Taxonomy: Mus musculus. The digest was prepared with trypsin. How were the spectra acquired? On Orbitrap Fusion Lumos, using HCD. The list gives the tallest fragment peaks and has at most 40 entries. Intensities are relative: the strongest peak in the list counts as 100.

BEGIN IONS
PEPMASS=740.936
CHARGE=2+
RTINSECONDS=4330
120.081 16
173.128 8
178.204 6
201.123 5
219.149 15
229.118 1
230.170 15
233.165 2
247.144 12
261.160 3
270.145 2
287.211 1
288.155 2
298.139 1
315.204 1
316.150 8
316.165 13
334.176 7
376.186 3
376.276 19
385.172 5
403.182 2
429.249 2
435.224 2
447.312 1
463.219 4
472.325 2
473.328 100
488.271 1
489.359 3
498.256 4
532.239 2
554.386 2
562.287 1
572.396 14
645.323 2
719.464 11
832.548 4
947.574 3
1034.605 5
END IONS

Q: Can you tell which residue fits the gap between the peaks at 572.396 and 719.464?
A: They sit 147.068 apart, and that matches phenylalanine (F) (residue mass 147.068).

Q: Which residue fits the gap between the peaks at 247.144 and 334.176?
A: The peaks are 87.032 apart, matching serine (S) with residue mass 87.032.

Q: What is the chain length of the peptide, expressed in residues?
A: The peptide is 11 residues long.

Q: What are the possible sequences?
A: FVSISDLFVPK(tmt) - 0.99

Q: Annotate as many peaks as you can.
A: 120.081 = Imm-F; 173.128 = SI-CO internal; 201.123 = SI internal; 219.149 = a2; 229.118 = DL internal; 230.170 = tag ion; 233.165 = LF-CO internal; 247.144 = b2; 261.160 = LF internal; 270.145 = SIS-H2O internal; 288.155 = SIS internal; 298.139 = ISD-H2O internal; 316.150 = ISD internal; 316.165 = b3-H2O; 334.176 = b3; 376.186 = DLF internal; 376.276 = y1; 403.182 = SISD internal; 429.249 = b4-H2O; 463.219 = SDLF internal; 473.328 = y2; 554.386 = y3-H2O; 572.396 = y3; 719.464 = y4; 832.548 = y5; 947.574 = y6; 1034.605 = y7